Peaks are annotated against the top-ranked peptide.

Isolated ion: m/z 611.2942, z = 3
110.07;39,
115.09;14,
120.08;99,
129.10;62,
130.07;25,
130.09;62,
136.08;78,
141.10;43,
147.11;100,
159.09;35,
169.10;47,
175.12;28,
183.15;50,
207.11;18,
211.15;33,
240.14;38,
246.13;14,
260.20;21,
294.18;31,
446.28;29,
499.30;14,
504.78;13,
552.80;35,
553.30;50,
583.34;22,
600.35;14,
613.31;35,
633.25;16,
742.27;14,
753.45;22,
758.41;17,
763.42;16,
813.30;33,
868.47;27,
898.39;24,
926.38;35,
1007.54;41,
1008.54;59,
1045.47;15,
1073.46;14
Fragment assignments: {"y1": 147.11, "y2": 260.20, "y3": 446.28, "y4": 583.34, "y6": 753.45, "y7": 868.47, "b2": 211.15, "y1-H2O": 129.10, "y1-NH3": 130.09, "a2": 183.15, "internal PAA": 240.14, "H immonium": 110.07, "Y immonium": 136.08, "W immonium": 159.09}
Call: LPAAYDDAM[+15.9949]DGLHWIK (90%)
Precursor error: -0.2 ppm; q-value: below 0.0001; Measured neutral mass: 1830.861 Da

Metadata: Peptides were produced with trypsin as the protease. Fragmentation type: HCD.